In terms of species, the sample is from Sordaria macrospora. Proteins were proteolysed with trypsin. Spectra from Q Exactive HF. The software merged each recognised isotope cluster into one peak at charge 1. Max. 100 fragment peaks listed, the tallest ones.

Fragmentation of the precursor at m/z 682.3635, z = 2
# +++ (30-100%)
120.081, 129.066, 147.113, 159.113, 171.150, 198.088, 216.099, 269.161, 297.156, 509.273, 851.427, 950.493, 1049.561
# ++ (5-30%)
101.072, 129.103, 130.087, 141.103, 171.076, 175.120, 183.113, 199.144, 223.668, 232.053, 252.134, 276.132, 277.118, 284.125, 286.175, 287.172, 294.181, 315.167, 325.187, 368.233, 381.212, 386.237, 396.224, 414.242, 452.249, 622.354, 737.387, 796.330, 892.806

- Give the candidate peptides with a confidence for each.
  GASVVVNDLGASFK [99%]

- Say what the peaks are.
  101.072 [a2], 120.081 [imm(F)], 129.066 [b2], 129.103 [y1-H2O], 130.087 [y1-NH3], 147.113 [y1], 171.150 [internal VV-CO], 198.088 [b3-H2O], 199.144 [internal VV], 216.099 [b3], 286.175 [internal SVV], 287.172 [a4], 294.181 [y2], 297.156 [b4-H2O], 315.167 [b4], 381.212 [y3], 386.237 [a5], 396.224 [b5-H2O], 414.242 [b5], 452.249 [y4], 509.273 [y5], 622.354 [y6], 737.387 [y7], 851.427 [y8], 950.493 [y9], 1049.561 [y10]

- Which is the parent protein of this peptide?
  Peroxisomal hydratase-dehydrogenase-epimerase (SMACR_09269, A0A8S8ZHD1), residues 33 to 46.

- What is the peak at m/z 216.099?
  Peak at m/z 216.099, assigned b3: the first 3 residues (GAS), charge 1+.

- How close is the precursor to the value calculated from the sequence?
  The calculated value is m/z 682.3644, and the resulting error is -1.4 ppm.

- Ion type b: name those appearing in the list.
  b2, b3, b4 and b5.